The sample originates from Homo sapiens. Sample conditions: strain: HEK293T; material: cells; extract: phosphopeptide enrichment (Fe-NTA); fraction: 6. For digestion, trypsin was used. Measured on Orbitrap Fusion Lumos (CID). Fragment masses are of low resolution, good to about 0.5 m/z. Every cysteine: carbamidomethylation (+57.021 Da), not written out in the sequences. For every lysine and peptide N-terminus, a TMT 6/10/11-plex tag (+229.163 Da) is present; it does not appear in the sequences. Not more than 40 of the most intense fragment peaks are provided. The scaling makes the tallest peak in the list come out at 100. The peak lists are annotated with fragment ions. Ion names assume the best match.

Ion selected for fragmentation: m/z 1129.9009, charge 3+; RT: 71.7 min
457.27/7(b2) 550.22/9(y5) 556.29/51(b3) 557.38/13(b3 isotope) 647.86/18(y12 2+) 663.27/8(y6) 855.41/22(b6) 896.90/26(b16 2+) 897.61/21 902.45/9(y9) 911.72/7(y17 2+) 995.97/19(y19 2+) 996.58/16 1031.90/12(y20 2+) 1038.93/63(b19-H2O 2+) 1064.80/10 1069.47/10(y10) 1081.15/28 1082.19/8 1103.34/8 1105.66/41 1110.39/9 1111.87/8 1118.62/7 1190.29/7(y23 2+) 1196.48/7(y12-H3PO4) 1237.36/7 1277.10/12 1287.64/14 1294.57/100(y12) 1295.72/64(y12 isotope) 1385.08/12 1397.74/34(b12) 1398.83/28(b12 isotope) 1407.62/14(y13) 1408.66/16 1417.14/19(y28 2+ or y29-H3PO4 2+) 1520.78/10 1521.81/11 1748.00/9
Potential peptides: {"NLVPTTPGESTAPAQVSTLPQS[Phospho]PAALSSSNR": "good"}
Modifications: phosphorylation on S22
Molecular formula: C138[13C]4H237N39[15N]O53P
Backbone bonds with an ion: 14 of 30
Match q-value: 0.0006
Protein match: Isoform 3 of Zinc finger CCCH-type antiviral protein 1 (ZC3HAV1, Q7Z2W4-3)
Organism: Homo sapiens
Neutral mass: 3386.681 Da